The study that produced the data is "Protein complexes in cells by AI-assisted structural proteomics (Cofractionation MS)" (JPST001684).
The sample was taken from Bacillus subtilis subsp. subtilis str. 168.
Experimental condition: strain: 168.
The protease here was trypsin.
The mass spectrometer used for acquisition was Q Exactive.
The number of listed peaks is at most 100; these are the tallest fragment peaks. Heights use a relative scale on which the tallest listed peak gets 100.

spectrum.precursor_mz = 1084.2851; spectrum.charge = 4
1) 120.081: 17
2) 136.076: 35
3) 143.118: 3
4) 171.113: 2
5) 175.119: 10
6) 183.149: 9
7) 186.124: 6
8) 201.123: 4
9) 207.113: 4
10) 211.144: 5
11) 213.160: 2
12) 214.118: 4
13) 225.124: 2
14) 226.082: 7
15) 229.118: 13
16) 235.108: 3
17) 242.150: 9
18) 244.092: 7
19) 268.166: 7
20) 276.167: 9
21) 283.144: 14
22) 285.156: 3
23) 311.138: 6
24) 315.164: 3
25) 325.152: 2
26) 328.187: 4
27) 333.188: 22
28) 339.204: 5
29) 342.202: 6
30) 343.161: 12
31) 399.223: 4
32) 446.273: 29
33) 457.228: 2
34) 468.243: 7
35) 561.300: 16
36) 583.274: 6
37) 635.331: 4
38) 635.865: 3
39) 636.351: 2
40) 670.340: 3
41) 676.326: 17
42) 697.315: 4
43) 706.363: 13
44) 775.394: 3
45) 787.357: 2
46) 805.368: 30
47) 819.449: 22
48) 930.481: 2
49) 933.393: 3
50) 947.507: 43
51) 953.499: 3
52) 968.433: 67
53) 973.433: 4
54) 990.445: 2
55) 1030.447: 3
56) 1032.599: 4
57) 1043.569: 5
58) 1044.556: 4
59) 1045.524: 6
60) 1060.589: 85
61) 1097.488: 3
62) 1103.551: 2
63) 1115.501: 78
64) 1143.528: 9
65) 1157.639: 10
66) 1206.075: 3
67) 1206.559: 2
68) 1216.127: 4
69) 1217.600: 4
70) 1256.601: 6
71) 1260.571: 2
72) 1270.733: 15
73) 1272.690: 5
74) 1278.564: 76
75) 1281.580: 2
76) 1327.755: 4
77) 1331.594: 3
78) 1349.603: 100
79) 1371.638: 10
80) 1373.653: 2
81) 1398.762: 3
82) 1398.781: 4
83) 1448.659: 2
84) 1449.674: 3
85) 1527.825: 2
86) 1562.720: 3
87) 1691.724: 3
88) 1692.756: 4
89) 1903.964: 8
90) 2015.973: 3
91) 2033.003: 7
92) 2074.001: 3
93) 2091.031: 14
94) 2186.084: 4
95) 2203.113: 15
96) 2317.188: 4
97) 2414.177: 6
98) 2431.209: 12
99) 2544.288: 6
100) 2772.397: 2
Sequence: LQANAHAIQLPIGAEDNFEGIIDLVENVAYFYEDDLGTR, probability 99%
Modifications: none | Calculated monoisotopic mass: 4333.1179 Da | Precursor error: -1.5 ppm | Backbone bonds with an ion: 30 of 38 | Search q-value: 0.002 | Source protein: Elongation factor G (fusA, P80868) | Protein positions: 155-193 | Species: Bacillus subtilis
What each peak is:
1349.603  y11
1060.589  b10
1115.501  y9
1278.564  y10
968.433  y8
947.507  b9
136.076  imm. Y
805.368  y7
446.273  y4
333.188  y3
819.449  b8
120.081  imm. F
676.326  y6
561.300  y5
1270.733  b12
2203.113  b21
283.144  internal YF-CO
706.363  b7
229.118  internal ID
2431.209  b23
343.161  internal VEN
1157.639  b11
175.119  y1
183.149  internal LP-CO
242.150  b2
276.167  y2
1903.964  b18
468.243  internal PIGAE
268.166  internal PIG
2033.003  b19
244.092  internal EN
226.082  internal EN-H2O
583.274  internal PIGAED
311.138  internal YF
2544.288  b24
342.202  internal IID
1045.524  b20++
2414.177  b23-NH3
186.124  internal NV-CO
211.144  internal LP
339.204  internal QLP
1043.569  b10-NH3
214.118  internal NV
328.187  internal DLV
1216.127  b23++
635.331  b6
1044.556  b10-NH3 isotope
1327.755  b13
201.123  internal ID-CO
399.223  internal GIID
2186.084  b21-NH3
207.113  internal AY-CO
1032.599  a10
1398.781  b14
1331.594  y11-H2O
1097.488  y9-H2O
1562.720  y13
143.118  internal IG-CO
1449.674  y12 isotope
285.156  internal NVA
2015.973  b19-NH3
635.865  b12++
235.108  internal AY
1527.825  b15
325.152  internal VEN-H2O
1448.659  y12
171.113  internal IG
457.228  internal DLVE
225.124  b2-NH3
930.481  b9-NH3
213.160  internal LV
787.357  y7-H2O
2772.397  b26